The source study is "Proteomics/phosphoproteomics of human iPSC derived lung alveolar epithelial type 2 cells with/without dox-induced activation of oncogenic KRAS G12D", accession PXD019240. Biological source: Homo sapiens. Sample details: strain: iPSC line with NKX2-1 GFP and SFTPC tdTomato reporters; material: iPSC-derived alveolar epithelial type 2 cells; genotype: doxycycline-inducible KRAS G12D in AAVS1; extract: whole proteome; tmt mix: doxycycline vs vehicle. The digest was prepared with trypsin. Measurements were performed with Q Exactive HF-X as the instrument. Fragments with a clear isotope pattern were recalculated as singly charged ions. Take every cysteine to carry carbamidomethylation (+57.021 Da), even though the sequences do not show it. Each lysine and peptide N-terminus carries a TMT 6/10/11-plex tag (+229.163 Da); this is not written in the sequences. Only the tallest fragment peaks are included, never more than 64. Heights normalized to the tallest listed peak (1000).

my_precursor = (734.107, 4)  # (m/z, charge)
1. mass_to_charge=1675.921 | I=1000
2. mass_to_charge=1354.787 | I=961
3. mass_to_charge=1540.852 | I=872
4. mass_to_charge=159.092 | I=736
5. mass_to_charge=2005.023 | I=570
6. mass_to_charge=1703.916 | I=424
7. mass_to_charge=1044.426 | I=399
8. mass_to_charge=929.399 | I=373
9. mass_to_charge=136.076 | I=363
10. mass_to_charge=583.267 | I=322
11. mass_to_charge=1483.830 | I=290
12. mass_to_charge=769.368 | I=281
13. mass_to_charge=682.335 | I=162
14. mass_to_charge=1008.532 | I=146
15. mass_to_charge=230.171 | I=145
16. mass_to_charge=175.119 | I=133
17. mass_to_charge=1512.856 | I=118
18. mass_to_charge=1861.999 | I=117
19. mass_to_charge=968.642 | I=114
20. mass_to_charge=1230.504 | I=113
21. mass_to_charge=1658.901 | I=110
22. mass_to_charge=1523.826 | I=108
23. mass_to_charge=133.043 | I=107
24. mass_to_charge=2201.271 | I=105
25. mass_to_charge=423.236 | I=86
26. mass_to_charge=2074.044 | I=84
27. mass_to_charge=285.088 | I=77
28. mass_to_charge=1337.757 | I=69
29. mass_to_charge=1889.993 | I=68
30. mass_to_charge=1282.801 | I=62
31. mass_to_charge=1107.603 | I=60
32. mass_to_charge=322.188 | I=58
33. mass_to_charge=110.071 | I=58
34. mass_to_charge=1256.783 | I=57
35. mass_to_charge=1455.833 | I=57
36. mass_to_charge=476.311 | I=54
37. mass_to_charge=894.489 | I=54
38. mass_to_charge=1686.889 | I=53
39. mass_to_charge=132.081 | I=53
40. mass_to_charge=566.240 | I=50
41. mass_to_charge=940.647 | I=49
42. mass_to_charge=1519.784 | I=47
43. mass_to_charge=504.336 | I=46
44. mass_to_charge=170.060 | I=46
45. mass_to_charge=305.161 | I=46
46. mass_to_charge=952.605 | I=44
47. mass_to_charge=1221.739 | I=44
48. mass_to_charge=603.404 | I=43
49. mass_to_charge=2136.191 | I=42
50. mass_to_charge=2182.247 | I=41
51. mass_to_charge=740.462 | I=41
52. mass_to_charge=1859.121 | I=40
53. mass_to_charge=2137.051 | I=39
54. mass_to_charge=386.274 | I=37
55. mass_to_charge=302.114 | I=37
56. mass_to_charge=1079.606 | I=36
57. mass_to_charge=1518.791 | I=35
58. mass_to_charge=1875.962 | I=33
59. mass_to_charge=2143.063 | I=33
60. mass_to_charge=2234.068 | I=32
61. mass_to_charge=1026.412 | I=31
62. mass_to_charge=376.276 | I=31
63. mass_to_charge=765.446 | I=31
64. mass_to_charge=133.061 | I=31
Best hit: RQPKPSSDEGYWDCSVCTFR (confidence 99%)
Mods: only the fixed ones
Formula: C121[13C]8H195N33[15N]2O39S2
Calculated monoisotopic mass: 2932.4002 Da
Bonds covered: 14 of 19
From protein: YY1-associated factor 2 (YAF2, Q8IY57)
Position in protein: 12-31
Organism: Homo sapiens
Observed mass: 2932.399 Da
What each peak is:
175.119,y1+ +R
322.188,y2+ +F
423.236,y3+ +T
583.267,y4+ +C
682.335,y5+ +V
769.368,y6+ +S
929.399,y7+ +C
1044.426,y8+ +D
1230.504,y9+ +W
386.274,b1+ +R
968.642,b4+ +QPK
1354.787,b8+
1483.830,b9+ +E
1540.852,b10+ +G
1703.916,b11+ +Y
1889.993,b12+ +W
2005.023,b13+ +D
305.161,y2-NH3+
566.240,y4-NH3+
1026.412,y8-H2O+
476.311,b4-NH3++
1221.739,b7-H2O+
1337.757,b8-NH3+
1523.826,b10-NH3+
1686.889,b11-NH3+
2234.068,b15-H2O+
940.647,a4+
1455.833,a9+
1512.856,a10+
1675.921,a11+
1861.999,a12+
302.114,int WD
133.043,immonium C(cam)
136.076,immonium Y
159.092,immonium W
230.171,intact tag